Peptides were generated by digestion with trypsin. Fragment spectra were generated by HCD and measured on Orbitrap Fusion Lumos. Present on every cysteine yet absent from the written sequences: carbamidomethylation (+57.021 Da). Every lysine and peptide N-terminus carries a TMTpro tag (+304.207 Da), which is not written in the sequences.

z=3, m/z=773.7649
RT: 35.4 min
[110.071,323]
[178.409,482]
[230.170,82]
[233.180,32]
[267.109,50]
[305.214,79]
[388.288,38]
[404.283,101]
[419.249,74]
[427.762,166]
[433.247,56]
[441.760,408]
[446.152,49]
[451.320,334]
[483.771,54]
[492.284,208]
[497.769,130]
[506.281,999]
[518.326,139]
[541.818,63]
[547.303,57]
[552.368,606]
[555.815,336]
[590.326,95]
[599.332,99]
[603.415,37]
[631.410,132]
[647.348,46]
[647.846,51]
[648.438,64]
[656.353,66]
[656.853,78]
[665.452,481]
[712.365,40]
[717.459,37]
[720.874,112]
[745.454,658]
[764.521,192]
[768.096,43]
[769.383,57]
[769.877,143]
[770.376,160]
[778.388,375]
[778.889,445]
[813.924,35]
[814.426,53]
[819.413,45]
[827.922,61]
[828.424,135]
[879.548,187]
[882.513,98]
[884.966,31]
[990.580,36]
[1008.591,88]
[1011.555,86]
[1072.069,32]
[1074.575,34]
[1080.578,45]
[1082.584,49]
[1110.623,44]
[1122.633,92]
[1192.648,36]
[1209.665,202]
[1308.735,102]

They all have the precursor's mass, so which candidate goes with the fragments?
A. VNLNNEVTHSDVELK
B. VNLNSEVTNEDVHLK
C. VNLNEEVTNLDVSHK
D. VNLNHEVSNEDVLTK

Select D (VNLNHEVSNEDVLTK).

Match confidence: confident
Peak annotations:
imm(H)	110.071
internal HE	267.109
cleaved tag	305.214
b1	404.283
b5-NH3²⁺	433.247
b5²⁺	441.760
internal SNED	446.152
y1	451.320
b6-NH3²⁺	497.769
b6²⁺	506.281
b2	518.326
b7-NH3²⁺	547.303
y2	552.368
b7²⁺	555.815
b8-H2O²⁺	590.326
b8²⁺	599.332
a3	603.415
b3	631.410
b9-H2O²⁺	647.348
b9-NH3²⁺	647.846
b9²⁺	656.353
b9²⁺ M+1	656.853
y3	665.452
b10-NH3²⁺	712.365
a4	717.459
b10²⁺	720.874
b4	745.454
y4	764.521
prec-NH3³⁺	768.096
b11-H2O²⁺	769.383
b11-NH3²⁺	769.877
b11-NH3²⁺ M+1	770.376
b11²⁺	778.388
b11²⁺ M+1	778.889
b12-NH3²⁺	819.413
b12²⁺	827.922
y5	879.548
b5	882.513
y6-H2O	990.580
y6	1008.591
b6	1011.555
b7	1110.623
y7	1122.633
y8-NH3	1192.648
y8	1209.665
y9	1308.735